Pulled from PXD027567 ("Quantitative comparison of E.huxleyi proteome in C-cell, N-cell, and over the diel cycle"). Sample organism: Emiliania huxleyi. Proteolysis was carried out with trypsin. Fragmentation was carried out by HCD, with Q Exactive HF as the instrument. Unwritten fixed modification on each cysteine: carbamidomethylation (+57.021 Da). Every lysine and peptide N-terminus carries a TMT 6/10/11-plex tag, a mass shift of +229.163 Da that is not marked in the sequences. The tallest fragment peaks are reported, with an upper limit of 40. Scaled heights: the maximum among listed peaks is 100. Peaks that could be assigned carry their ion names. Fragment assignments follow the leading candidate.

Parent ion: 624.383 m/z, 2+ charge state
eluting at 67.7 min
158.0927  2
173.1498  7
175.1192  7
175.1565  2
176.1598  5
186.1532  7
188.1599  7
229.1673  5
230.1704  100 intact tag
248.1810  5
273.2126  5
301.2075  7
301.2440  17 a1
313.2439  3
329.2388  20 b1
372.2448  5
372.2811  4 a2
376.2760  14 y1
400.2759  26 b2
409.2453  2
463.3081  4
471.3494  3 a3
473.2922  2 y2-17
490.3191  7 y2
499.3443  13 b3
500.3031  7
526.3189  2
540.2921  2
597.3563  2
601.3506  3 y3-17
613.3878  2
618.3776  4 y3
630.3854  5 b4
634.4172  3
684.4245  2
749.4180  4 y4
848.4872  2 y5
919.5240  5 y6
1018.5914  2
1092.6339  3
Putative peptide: VAVMQNK
Estimated probability: 0.99
Mods: only the fixed ones; Theoretical neutral mass: 1246.7473 Da; Bonds covered: 6 of 6; Protein: Mg-protoporphyrin IX chelatase (chlI, Q4G388); Location: 90-96; Taxon: Emiliania huxleyi; Precursor neutral mass: 1246.751 Da; Residues whose order the peaks leave open: none